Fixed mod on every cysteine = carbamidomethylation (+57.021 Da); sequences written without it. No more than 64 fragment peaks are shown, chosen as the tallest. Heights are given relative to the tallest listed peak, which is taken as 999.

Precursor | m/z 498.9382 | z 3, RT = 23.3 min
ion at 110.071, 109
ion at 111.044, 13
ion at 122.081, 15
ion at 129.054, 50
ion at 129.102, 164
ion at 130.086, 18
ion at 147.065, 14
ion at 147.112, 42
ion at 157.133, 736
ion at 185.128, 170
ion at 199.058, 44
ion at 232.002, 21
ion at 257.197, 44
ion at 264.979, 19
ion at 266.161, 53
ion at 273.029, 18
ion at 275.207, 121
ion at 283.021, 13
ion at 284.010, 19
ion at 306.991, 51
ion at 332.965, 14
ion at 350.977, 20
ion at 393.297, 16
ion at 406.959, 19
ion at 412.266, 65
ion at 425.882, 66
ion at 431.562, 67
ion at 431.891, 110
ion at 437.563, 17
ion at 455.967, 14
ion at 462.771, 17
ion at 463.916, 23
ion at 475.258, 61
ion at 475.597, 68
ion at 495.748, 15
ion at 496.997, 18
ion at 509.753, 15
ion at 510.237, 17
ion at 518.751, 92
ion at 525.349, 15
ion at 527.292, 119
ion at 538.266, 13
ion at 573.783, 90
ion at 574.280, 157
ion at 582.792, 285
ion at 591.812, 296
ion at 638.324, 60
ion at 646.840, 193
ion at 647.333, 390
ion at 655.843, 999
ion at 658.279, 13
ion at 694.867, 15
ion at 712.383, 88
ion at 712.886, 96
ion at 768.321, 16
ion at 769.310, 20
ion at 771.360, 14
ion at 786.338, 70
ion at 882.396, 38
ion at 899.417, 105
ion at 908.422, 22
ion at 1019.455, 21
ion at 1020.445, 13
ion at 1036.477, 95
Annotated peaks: 110.07 [imm(H)], 129.10 [y(1)-H2O], 130.09 [y(1)-NH3], 147.11 [y(1)], 157.13 [a(2)], 185.13 [b(2)], 257.20 [y(2)-H2O], 266.16 [internal-HK], 275.21 [y(2)], 412.27 [y(3)], 437.56 [y(10)+++], 462.77 [y(7)++], 475.26 [y(11)+++], 475.60 [y(11)+++ 13C], 525.35 [y(4)], 527.29 [y(8)++], 591.81 [y(9)++], 646.84 [y(10)-H2O++], 647.33 [y(10)-NH3++], 655.84 [y(10)++], 712.38 [y(11)++], 712.89 [y(11)++ 13C]
Putative peptide: ALQEERNELHKK
Probability correct: 99%
Modifications: none; Calculated mass: 1493.7950 Da; Error: -1.5 ppm; Order not fixed by the main ion series: R6-E8

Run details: Taxon: Homo sapiens. Digestion: trypsin. Frag. method: HCD.